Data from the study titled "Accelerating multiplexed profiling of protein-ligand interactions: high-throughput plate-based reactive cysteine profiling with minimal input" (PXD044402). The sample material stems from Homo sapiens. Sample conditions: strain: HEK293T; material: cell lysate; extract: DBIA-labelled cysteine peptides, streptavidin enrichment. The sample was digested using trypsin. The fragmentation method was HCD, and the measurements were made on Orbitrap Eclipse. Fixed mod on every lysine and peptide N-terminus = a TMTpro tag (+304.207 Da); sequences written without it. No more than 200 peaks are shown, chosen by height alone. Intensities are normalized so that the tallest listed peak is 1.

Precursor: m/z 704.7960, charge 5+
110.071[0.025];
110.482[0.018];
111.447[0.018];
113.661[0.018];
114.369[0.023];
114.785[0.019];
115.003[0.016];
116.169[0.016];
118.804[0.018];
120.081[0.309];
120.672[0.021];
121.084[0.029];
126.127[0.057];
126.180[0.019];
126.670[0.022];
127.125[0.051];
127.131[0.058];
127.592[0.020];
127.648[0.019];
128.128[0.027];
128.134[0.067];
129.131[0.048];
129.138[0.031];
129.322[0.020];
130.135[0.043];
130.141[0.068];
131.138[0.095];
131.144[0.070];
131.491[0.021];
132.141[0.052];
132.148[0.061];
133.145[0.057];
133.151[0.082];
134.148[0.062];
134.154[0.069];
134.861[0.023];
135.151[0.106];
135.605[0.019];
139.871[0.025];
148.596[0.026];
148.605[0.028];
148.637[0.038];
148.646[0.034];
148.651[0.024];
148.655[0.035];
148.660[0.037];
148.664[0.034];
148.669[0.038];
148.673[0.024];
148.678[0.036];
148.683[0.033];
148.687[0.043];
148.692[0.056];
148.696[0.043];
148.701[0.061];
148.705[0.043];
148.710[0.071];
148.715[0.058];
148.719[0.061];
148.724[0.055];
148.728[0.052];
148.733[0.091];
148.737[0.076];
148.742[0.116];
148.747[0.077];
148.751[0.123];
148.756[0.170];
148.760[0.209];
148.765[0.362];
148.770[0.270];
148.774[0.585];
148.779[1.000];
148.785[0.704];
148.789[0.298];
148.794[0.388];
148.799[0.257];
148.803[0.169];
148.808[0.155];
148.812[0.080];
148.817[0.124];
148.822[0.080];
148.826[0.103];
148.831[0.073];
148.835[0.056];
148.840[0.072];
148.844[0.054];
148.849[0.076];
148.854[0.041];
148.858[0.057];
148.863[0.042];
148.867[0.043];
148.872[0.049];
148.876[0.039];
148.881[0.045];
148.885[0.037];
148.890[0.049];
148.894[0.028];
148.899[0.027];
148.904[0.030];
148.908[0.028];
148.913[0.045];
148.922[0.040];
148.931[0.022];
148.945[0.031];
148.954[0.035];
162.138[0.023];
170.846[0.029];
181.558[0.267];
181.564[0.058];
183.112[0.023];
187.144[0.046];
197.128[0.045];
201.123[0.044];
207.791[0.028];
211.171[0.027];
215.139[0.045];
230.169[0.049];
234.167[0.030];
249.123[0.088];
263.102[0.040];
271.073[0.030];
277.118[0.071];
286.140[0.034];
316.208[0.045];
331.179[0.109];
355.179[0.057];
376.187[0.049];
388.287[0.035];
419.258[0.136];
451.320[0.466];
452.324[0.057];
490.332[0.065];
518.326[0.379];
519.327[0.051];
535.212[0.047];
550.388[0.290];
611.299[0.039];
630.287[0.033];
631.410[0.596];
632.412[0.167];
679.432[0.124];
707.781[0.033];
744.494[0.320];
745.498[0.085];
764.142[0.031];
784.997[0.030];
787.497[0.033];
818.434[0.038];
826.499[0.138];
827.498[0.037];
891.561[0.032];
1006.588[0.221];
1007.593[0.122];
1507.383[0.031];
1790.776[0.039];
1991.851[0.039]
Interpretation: NVLIFDLGGGTFDVSILTIEDGIFEVK [90%]
Modified residues: only the fixed ones; Monoisotopic mass: 3518.9409 Da; Precursor mass error: +0.8 ppm; Backbone bonds with an ion: 10 of 26; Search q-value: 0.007; Order not shown by the fragments: L7-I23
Peak assignments: 120.081 imm(F); 121.084 imm(F)+i; 126.127 reporter; 127.125 reporter; 127.131 reporter; 128.128 reporter; 128.134 reporter; 129.131 reporter; 129.138 reporter; 130.135 reporter; 130.141 reporter; 131.138 reporter; 131.144 reporter; 132.141 reporter; 132.148 reporter; 133.145 reporter; 133.151 reporter; 134.148 reporter; 134.154 reporter; 135.151 reporter; 286.140 int DLG; 376.187 int IFD; 419.258 b1; 451.320 y1; 452.324 y1+i; 490.332 a2; 518.326 b2; 519.327 b2+i; 550.388 y2; 631.410 b3; 632.412 b3+i; 679.432 y3; 744.494 b4; 745.498 b4+i; 826.499 y4; 827.498 y4+i; 891.561 b5; 1006.588 b6; 1007.593 b6+i